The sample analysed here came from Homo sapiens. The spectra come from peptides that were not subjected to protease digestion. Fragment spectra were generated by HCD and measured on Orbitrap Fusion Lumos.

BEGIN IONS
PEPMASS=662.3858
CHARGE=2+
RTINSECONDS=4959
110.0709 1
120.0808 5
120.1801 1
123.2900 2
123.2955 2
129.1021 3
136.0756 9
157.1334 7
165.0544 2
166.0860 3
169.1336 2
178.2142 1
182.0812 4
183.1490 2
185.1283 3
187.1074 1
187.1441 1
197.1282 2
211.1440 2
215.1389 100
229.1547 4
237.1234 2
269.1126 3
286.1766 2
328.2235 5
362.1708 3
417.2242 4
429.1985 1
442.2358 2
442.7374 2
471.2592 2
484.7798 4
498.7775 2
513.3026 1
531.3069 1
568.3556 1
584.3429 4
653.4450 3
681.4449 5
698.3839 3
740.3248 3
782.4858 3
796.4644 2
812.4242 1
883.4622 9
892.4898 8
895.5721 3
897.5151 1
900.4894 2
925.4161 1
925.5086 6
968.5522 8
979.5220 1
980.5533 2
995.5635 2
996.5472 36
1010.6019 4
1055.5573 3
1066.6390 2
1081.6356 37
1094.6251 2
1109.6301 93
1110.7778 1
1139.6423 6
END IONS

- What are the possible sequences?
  {"ALEDLRQGLLPV": "very strong"}

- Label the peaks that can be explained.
  215.14 y2, 1109.63 b10, 1081.64 a10, 996.55 b9, 883.46 b8, 968.55 a9, 157.13 a2, 1139.64 y10, 328.22 y3, 1010.60 y9, 185.13 b2, 698.38 b6, 895.57 y8, 782.49 y7, 442.74 b8 2+ iso1, 498.78 b9 2+, 442.24 b8 2+, 286.18 a3, 197.13 y2-H2O, 979.52 b9-NH3, 429.20 b4
Probable second peptide in the scan: IPYPLPPNYSY (2+), giving 182.08 y1, 211.14 b2, 269.11 y2, 471.26 b4, 584.34 b5, 740.32 y6, 892.49 b8, 1055.56 b9